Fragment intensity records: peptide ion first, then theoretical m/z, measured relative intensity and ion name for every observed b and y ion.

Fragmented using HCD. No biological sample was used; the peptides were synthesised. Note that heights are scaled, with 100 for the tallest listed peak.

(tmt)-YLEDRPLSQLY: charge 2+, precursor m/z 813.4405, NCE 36
m/z:182.081 | abundance:21 | assignment:y1,
m/z:295.165 | abundance:16 | assignment:y2,
m/z:393.234 | abundance:82 | assignment:b1,
m/z:453.748 | abundance:21 | assignment:b5²⁺,
m/z:502.274 | abundance:5 | assignment:b6²⁺,
m/z:506.318 | abundance:49 | assignment:b2,
m/z:510.256 | abundance:2 | assignment:y4,
m/z:558.816 | abundance:8 | assignment:b7²⁺,
m/z:602.332 | abundance:15 | assignment:b8²⁺,
m/z:635.360 | abundance:68 | assignment:b3,
m/z:666.361 | abundance:54 | assignment:b9²⁺,
m/z:720.393 | abundance:20 | assignment:y6,
m/z:722.904 | abundance:26 | assignment:b10²⁺,
m/z:750.387 | abundance:96 | assignment:b4,
m/z:876.494 | abundance:100 | assignment:y7,
m/z:906.488 | abundance:8 | assignment:b5,
m/z:991.521 | abundance:46 | assignment:y8,
m/z:1116.625 | abundance:2 | assignment:b7,
m/z:1120.563 | abundance:21 | assignment:y9,
m/z:1203.657 | abundance:6 | assignment:b8,
m/z:1233.647 | abundance:48 | assignment:y10,
m/z:1331.716 | abundance:7 | assignment:b9

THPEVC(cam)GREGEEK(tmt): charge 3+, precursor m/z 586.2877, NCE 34
m/z:239.114 | abundance:31 | assignment:b2,
m/z:376.276 | abundance:2 | assignment:y1,
m/z:597.293 | abundance:2 | assignment:y8²⁺,
m/z:646.827 | abundance:5 | assignment:y9²⁺,
m/z:711.348 | abundance:3 | assignment:y10²⁺,
m/z:759.875 | abundance:100 | assignment:y11²⁺

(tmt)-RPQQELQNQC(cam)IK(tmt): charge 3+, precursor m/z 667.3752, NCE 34
m/z:193.639 | abundance:2 | assignment:b1²⁺,
m/z:306.195 | abundance:8 | assignment:b3²⁺,
m/z:325.199 | abundance:6 | assignment:y3²⁺,
m/z:370.224 | abundance:6 | assignment:b4²⁺,
m/z:376.276 | abundance:100 | assignment:y1,
m/z:386.271 | abundance:28 | assignment:b1,
m/z:389.228 | abundance:3 | assignment:y4²⁺,
m/z:434.746 | abundance:75 | assignment:b5²⁺,
m/z:446.250 | abundance:4 | assignment:y5²⁺,
m/z:489.360 | abundance:60 | assignment:y2,
m/z:491.288 | abundance:41 | assignment:b6²⁺,
m/z:510.279 | abundance:3 | assignment:y6²⁺,
m/z:555.317 | abundance:90 | assignment:b7²⁺,
m/z:611.383 | abundance:3 | assignment:b3,
m/z:612.338 | abundance:62 | assignment:b8²⁺,
m/z:649.390 | abundance:89 | assignment:y3,
m/z:676.368 | abundance:57 | assignment:b9²⁺,
m/z:739.441 | abundance:2 | assignment:b4,
m/z:756.383 | abundance:26 | assignment:b10²⁺,
m/z:777.449 | abundance:24 | assignment:y4,
m/z:807.927 | abundance:5 | assignment:y11²⁺,
m/z:812.925 | abundance:8 | assignment:b11²⁺,
m/z:868.484 | abundance:12 | assignment:b5,
m/z:891.492 | abundance:29 | assignment:y5,
m/z:981.568 | abundance:10 | assignment:b6,
m/z:1019.551 | abundance:8 | assignment:y6,
m/z:1109.626 | abundance:8 | assignment:b7,
m/z:1132.635 | abundance:4 | assignment:y7,
m/z:1223.669 | abundance:5 | assignment:b8,
m/z:1351.728 | abundance:1 | assignment:b9

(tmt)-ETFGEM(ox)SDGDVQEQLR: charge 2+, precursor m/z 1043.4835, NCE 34
m/z:175.119 | abundance:38 | assignment:y1,
m/z:288.203 | abundance:8 | assignment:y2,
m/z:359.213 | abundance:73 | assignment:b1,
m/z:416.262 | abundance:32 | assignment:y3,
m/z:460.260 | abundance:48 | assignment:b2,
m/z:545.304 | abundance:10 | assignment:y4,
m/z:607.329 | abundance:30 | assignment:b3,
m/z:664.350 | abundance:18 | assignment:b4,
m/z:673.363 | abundance:12 | assignment:y5,
m/z:772.431 | abundance:97 | assignment:y6,
m/z:793.393 | abundance:43 | assignment:b5,
m/z:887.458 | abundance:3 | assignment:y7,
m/z:940.428 | abundance:6 | assignment:b6,
m/z:944.480 | abundance:100 | assignment:y8,
m/z:1027.460 | abundance:3 | assignment:b7,
m/z:1059.506 | abundance:12 | assignment:y9,
m/z:1142.487 | abundance:12 | assignment:b8,
m/z:1146.539 | abundance:15 | assignment:y10,
m/z:1293.574 | abundance:2 | assignment:y11,
m/z:1314.536 | abundance:11 | assignment:b10,
m/z:1413.604 | abundance:3 | assignment:b11,
m/z:1479.638 | abundance:2 | assignment:y13,
m/z:1727.754 | abundance:1 | assignment:y15

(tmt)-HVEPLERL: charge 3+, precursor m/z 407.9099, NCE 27
m/z:184.118 | abundance:7 | assignment:b1²⁺,
m/z:233.652 | abundance:13 | assignment:b2²⁺,
m/z:288.203 | abundance:5 | assignment:y2,
m/z:298.174 | abundance:48 | assignment:b3²⁺,
m/z:314.195 | abundance:54 | assignment:y5²⁺,
m/z:346.700 | abundance:9 | assignment:b4²⁺,
m/z:367.229 | abundance:98 | assignment:b1,
m/z:417.246 | abundance:18 | assignment:y3,
m/z:466.298 | abundance:38 | assignment:b2,
m/z:530.330 | abundance:21 | assignment:y4,
m/z:595.340 | abundance:28 | assignment:b3,
m/z:627.382 | abundance:100 | assignment:y5,
m/z:756.425 | abundance:5 | assignment:y6